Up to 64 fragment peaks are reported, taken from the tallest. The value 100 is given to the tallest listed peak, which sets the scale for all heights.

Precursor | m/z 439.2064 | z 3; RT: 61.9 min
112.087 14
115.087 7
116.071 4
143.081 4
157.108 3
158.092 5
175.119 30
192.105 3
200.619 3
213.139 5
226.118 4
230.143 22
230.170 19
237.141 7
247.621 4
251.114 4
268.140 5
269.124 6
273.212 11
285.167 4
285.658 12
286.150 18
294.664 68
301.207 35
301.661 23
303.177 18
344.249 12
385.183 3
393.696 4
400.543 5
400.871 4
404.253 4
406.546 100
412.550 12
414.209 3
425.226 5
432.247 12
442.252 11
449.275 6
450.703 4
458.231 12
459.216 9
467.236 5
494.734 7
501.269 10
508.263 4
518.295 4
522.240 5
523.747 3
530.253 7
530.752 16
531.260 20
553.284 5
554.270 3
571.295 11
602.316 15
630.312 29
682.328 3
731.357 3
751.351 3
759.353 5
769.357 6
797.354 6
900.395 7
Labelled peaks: y1 +R at 175.119; y2 +Q at 303.177; y3 2+ +R at 230.143; y4 2+ +E at 294.664; b1 +(tmt)-A at 301.207; b2 +M at 432.247; y1-H2O at 157.108; y1-NH3 at 158.092; y2-H2O at 285.167; y2-NH3 at 286.150; y3-NH3 at 442.252; y4-NH3 at 571.295; y4-H2O 2+ at 285.658; y6-H3PO4 2+ at 393.696; y7-H3PO4 2+ at 459.216; b3-H3PO4 at 501.269; b4-H3PO4 at 630.312; b5-H3PO4 at 759.353; b6-H3PO4 2+ at 458.231; a1 at 273.212; a2 at 404.253; parent-H3PO4 3+ at 406.546; internal ERQ at 414.209; immonium R-NH3 at 112.087; tag ion at 230.170
Peptide candidates:
- (tmt)-AMS(ph)EERQR [99%]
Modified residues: a TMT 6/10/11-plex tag on the N-terminus and phosphorylation on S3
Formula: C46[13C]4H88N16[15N]O20PS
Precursor mass error: +1.5 ppm
Protein: WW domain-containing protein (CHLRE_06g278234v5, A0A2K3DP80)
Location: 614-621
Protein's organism: Chlamydomonas reinhardtii
Measured neutral mass: 1314.597 Da
Stretches of unproven order: S3-E4

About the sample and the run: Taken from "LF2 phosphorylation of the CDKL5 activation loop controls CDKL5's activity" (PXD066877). The sample was sourced from Chlamydomonas reinhardtii. Recorded for this sample: method: TMT 6-plex, Q Exactive Plus. Digested with trypsin. Fragmentation was done with HCD.